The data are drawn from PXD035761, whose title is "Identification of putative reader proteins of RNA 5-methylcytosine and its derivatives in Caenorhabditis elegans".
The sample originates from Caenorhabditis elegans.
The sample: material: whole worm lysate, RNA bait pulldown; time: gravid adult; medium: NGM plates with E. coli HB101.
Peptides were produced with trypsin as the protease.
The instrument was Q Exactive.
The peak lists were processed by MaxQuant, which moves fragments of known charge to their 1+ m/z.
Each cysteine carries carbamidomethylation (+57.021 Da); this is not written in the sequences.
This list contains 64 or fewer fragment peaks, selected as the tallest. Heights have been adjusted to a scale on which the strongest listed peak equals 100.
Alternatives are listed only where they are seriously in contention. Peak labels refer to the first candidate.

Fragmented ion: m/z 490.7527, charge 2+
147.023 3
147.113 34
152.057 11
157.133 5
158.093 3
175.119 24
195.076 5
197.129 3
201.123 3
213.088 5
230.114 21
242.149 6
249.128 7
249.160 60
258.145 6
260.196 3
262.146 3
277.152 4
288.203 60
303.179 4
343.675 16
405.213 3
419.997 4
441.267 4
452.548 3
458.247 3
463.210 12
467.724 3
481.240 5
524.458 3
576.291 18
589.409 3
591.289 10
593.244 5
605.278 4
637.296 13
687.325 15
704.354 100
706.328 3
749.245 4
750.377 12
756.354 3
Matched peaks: 175.12 y1+ +R | 303.18 y2+ +Q | 463.21 y3+ +C | 576.29 y4+ +I | 704.35 y5+ +Q | 277.15 b2+ +YI | 405.21 b3+ +Q | 158.09 y1-NH3+ | 687.33 y5-NH3+ | 249.16 a2+ | 242.15 int(IQ)
Putative IDs:
  YIQICQR 0.98
Formula: C42H69N13O12S | Monoisotopic mass: 979.4909 Da | Error: -0.1 ppm | Explained intensity: 48% | Bonds covered: 5 of 6 | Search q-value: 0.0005 | Measured neutral mass: 979.491 Da | Residues whose order the peaks leave open: Y1-I2